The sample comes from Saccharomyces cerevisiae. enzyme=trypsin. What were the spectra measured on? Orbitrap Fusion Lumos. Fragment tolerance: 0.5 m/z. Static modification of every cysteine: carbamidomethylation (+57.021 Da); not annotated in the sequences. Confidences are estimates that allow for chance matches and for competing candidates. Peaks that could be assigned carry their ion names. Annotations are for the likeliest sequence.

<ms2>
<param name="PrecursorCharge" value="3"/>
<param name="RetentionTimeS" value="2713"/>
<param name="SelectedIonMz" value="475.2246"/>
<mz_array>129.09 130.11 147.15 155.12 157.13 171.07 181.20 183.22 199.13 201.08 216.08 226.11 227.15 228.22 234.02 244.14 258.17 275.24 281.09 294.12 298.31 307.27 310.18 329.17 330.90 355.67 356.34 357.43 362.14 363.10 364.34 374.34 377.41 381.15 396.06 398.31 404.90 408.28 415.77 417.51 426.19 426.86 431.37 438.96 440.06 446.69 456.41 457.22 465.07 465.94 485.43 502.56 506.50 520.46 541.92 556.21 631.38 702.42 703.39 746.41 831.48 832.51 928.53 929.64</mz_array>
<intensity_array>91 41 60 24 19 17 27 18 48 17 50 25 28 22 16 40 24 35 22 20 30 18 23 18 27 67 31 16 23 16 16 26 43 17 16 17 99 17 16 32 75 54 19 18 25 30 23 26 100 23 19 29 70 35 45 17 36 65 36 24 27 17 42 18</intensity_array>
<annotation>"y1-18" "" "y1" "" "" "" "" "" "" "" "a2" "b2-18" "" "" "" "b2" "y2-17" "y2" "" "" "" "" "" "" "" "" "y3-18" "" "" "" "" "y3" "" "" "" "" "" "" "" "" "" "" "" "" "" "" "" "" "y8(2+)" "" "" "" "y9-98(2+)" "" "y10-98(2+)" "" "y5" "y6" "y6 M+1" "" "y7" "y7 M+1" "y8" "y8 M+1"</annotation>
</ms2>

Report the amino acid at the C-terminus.
That is lysine (K).

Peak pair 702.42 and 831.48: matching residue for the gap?
Gap: 129.06 | Match: glutamate (E) | Residue mass: 129.04

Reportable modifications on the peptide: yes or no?
Affirmative: phosphorylation on T4.

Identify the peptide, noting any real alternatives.
NEAT(ph)PEAEQVKK
Match confidence: 99%

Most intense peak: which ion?
m/z 465.07: y8(2+), the last 8 residues (PEAEQVKK), charge 2+.